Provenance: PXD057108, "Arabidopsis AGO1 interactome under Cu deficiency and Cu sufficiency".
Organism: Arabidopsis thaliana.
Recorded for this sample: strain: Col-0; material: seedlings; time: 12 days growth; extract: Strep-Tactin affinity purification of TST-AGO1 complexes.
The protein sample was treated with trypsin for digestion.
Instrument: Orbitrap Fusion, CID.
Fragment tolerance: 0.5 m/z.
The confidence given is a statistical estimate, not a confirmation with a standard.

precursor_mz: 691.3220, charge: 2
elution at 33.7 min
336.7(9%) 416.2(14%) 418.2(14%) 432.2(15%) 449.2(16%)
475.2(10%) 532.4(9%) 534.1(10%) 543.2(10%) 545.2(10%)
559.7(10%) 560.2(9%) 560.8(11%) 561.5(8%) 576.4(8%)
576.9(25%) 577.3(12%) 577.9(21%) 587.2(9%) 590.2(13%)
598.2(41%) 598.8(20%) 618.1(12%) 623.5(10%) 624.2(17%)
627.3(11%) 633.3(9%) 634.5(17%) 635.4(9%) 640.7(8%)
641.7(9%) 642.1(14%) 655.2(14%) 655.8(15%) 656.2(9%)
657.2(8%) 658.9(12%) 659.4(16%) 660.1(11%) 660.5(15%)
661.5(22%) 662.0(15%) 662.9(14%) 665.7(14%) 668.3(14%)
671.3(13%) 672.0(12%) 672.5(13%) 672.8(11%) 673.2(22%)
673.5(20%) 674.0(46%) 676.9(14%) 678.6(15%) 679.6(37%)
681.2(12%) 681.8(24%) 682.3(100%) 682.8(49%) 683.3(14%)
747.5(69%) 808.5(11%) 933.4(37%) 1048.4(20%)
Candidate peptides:
#1 VSFDGESQNGSVR, 99%
PTMs: none
Elemental formula: C56H88N18O23
Backbone bonds with an ion: 6 of 12
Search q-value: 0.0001
Explained peaks:
mz,ion
418.2,y4
449.2,b4
532.4,y5
598.2,y11(2+)
682.3,precursor-H2O(2+)
747.5,y7
933.4,y9
1048.4,y10